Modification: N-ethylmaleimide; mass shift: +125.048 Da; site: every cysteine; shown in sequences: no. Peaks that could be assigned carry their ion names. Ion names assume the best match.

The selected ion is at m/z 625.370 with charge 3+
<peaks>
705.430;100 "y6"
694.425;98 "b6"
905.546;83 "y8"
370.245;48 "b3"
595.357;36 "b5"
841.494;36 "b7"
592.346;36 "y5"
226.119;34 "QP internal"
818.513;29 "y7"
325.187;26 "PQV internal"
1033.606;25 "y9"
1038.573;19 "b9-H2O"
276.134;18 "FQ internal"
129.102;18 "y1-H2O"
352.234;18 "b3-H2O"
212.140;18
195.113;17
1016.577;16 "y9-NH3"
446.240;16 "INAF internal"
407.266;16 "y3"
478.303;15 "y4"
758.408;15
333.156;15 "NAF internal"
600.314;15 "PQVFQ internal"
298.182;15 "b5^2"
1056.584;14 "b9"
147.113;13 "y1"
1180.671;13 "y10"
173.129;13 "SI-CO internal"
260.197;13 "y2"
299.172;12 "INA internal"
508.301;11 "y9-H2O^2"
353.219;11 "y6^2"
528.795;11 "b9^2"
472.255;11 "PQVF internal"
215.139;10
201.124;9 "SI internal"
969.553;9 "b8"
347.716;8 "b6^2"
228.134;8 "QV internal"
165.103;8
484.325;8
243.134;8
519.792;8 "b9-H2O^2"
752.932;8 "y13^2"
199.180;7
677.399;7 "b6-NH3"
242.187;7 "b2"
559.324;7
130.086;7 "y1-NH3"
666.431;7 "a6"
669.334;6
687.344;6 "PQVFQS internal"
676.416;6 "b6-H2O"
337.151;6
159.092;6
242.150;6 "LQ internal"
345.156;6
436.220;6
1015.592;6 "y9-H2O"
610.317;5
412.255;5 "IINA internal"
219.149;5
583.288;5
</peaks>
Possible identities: {"KLQPQVFQSIINAFIK": "99%"}
Calculated mass: 1873.0826 Da
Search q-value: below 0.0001
Precursor neutral mass: 1873.088 Da

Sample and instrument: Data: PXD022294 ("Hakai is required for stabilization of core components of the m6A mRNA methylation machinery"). The sample under study is from Drosophila melanogaster. The sample: strain: S2R+; material: cells; genotype: control knockdown (lacZ dsRNA). Digestion enzyme: trypsin. These are HCD spectra acquired on Q Exactive Plus.